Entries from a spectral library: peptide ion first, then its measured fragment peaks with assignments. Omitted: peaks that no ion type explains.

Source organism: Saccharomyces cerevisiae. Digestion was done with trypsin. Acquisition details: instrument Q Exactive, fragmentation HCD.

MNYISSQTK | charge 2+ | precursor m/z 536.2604
84.081: 636 "imm. K-17" / 86.096: 1819 "imm. L/I" / 104.053: 10000 "imm. M" / 129.101: 979 "y1-18" / 136.075: 2718 "imm. Y" / 147.112: 982 "y1" / 229.062: 2086 "b2-17" / 246.089: 7440 "b2" / 248.159: 715 "y2" / 359.193: 625 "y3-17"
409.152: 2113 "b3" / 463.249: 632 "y4" / 550.281: 7136 "y5" / 663.362: 4129 "y6" / 826.431: 3320 "y7" / 940.464: 865 "y8"
Estimated confidence: almost certain

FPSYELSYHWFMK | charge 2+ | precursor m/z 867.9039
120.081: 6739 "imm. F" / 129.102: 3032 "y1-18" / 136.076: 2002 "imm. Y" / 147.113: 2250 "y1" / 185.092: 1811 "int(PS)" / 217.134: 5957 "a2" / 245.128: 5553 "b2" / 425.223: 2733 "y3" / 477.200: 2939 "int(PSYE)" / 611.300: 5870 "y4"
655.792: 1674 "b10^2" / 748.356: 2397 "y5" / 794.365: 5488 "y12^2" / 998.457: 10000 "y7" / 1111.534: 2643 "y8" / 1124.519: 2149 "b9" / 1240.582: 2603 "y9" / 1403.645: 2203 "y10" / 1490.677: 2813 "y11"
Estimated confidence: almost certain

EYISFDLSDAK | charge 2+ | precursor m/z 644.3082
120.080: 5099 "imm. F" / 129.102: 3562 "y1-18" / 136.075: 5165 "imm. Y" / 147.112: 2083 "y1" / 201.124: 808 "y2-17" / 218.150: 3037 "y2" / 229.118: 843 "int(DL)" / 265.117: 10000 "a2" / 275.100: 798 "b2-18" / 293.113: 5208 "b2"
316.151: 637 "y3-17" / 350.132: 1278 "int(SFD)" / 420.205: 2611 "y4" / 475.216: 921 "b4-18" / 533.291: 3183 "y5" / 648.311: 3769 "y6" / 795.385: 2973 "y7" / 882.415: 9185 "y8" / 995.505: 3689 "y9"
Estimated confidence: almost certain

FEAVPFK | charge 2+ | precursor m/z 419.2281
70.066: 2058 "imm. P" / 72.081: 1705 "imm. V" / 84.045: 676 "imm. E-18" / 84.081: 1259 "imm. K-17" / 102.055: 737 "imm. E" / 120.081: 10000 "imm. F" / 129.102: 1873 "y1-18" / 130.086: 988 "y1-17" / 147.112: 1843 "y1" / 217.132: 353 "int(PF-28)"
245.128: 805 "int(PF)" / 249.122: 2484 "a2" / 277.118: 872 "b2" / 294.179: 350 "y2" / 348.154: 196 "b3" / 391.233: 5029 "y3" / 561.338: 669 "y5" / 690.380: 266 "y6"
Estimated confidence: almost certain

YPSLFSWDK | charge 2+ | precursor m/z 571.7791
84.081: 760 "imm. K-17" / 86.097: 5596 "imm. L/I" / 120.081: 2722 "imm. F" / 129.102: 1775 "y1-18" / 130.086: 557 "y1-17" / 136.076: 10000 "imm. Y" / 147.113: 1565 "y1" / 157.098: 485 "int(PS-28)" / 159.091: 546 "imm. W" / 185.091: 529 "int(PS)"
207.112: 583 "int(FS-28)" / 233.127: 626 "a2" / 235.108: 404 "int(FS)" / 431.191: 464 "y3-17" / 490.246: 2209 "y8^2" / 535.251: 1255 "y4" / 682.319: 1432 "y5" / 795.401: 606 "y6" / 882.430: 3291 "y7" / 979.478: 685 "y8"
Estimated confidence: almost certain